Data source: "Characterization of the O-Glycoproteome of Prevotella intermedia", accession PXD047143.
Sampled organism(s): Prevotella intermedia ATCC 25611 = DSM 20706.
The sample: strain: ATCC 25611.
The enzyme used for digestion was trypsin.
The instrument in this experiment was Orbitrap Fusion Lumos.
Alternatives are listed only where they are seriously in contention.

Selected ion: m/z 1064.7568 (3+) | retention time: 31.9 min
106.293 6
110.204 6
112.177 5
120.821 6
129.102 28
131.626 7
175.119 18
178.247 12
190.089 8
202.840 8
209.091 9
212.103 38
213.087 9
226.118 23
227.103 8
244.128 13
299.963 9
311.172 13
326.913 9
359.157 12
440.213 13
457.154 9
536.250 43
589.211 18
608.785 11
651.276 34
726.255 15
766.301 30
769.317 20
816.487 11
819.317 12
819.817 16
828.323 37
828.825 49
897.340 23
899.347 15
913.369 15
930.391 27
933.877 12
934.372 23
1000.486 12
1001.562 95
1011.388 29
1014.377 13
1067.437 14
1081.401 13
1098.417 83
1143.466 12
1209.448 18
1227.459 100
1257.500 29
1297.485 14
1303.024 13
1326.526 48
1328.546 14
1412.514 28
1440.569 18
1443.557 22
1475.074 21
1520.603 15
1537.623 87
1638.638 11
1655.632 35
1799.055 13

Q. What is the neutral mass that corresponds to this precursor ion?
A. 3191.249 Da, i.e. (m/z − 1.00728) × 3.

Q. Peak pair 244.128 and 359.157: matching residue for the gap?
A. The residue mass of aspartate (D) is 115.027, which matches the gap of 115.029.

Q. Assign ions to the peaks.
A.
m/z 175.119: y1 +R
m/z 536.250: y4 +TME
m/z 651.276: y5 +D
m/z 766.301: y6 +D
m/z 897.340: y7 +M
m/z 1011.388: y8 +N
m/z 1098.417: y9 +S
m/z 1227.459: y10 +E
m/z 1326.526: y11 +V
m/z 1440.569: y12 +N
m/z 1537.623: y13 +P
m/z 769.317: y13++
m/z 1475.074: y26++
m/z 244.128: b2 +DK
m/z 359.157: b3 +D
m/z 589.211: b5 +DD
m/z 930.391: b8 +NAR
m/z 1257.500: b11 +PDD
m/z 1443.557: b13 +EG
m/z 1655.632: b15 +PD
m/z 828.323: b15++
m/z 933.877: b17++ +PN
m/z 1081.401: y9-NH3
m/z 1209.448: y10-H2O
m/z 1520.603: y13-NH3
m/z 226.118: b2-H2O
m/z 227.103: b2-NH3
m/z 457.154: b4-NH3
m/z 913.369: b8-NH3
m/z 819.317: b15-H2O++
m/z 819.817: b15-NH3++
m/z 212.103: internal-PN
m/z 213.087: internal-PD
m/z 311.172: internal-PNV
m/z 440.213: internal-PNVE
m/z 828.825: b15++ iso1
m/z 934.372: b17++ iso1

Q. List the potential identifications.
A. DKDDDNARPDDEGPDPNVESNMDDTMER
Chance of being right: 99%

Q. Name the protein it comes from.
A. Kinase (CTM50_11240, A0A2D3NFS9), residues 773 to 800 (other genes whose proteins hold it: 12).